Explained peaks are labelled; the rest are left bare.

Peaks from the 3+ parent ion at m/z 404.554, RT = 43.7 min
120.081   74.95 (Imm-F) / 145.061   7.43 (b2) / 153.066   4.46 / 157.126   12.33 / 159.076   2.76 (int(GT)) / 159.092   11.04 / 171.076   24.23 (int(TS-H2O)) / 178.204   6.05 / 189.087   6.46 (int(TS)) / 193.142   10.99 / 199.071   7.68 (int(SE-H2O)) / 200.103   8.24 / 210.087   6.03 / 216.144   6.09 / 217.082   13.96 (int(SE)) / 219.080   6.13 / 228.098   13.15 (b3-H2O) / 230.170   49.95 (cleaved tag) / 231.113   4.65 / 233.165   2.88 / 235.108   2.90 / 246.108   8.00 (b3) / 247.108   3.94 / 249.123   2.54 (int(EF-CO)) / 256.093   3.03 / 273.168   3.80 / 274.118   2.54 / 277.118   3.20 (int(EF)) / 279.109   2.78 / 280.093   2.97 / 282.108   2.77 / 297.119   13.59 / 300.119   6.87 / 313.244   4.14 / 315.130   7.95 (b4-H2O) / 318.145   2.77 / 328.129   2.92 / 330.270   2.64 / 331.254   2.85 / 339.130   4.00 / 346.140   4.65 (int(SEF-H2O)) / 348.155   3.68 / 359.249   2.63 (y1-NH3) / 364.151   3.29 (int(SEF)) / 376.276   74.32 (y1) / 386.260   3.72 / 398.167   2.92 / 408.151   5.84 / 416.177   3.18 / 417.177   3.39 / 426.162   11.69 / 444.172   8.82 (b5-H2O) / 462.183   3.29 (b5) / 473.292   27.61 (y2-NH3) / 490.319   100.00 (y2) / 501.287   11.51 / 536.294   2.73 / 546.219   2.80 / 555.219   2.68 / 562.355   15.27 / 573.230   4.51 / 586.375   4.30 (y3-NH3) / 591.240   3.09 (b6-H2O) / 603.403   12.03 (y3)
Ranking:
  SGTSEFLNK[TMT6plex] (confidence 99%)
Modifications: a TMT 6/10/11-plex tag on K9
Matched intensity: 68%
Bonds covered: 6 of 8
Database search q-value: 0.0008
Source protein: Endoplasmin (Hsp90b1, P08113)
Protein's organism: Mus musculus
Order not shown by the fragments: S1-G2, S4-E5

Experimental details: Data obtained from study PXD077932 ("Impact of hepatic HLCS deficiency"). The sample originates from Mus musculus. Recorded for this sample: run type: fraction series; material: liver; genotype: Hlcs floxed; time: 24 h fasted; tmt mix: eGFP-injected control and iCre-injected Hlcs liver knockout; fraction: 20. Protein cleavage by trypsin. Acquisition details: instrument Orbitrap Fusion Lumos, fragmentation HCD.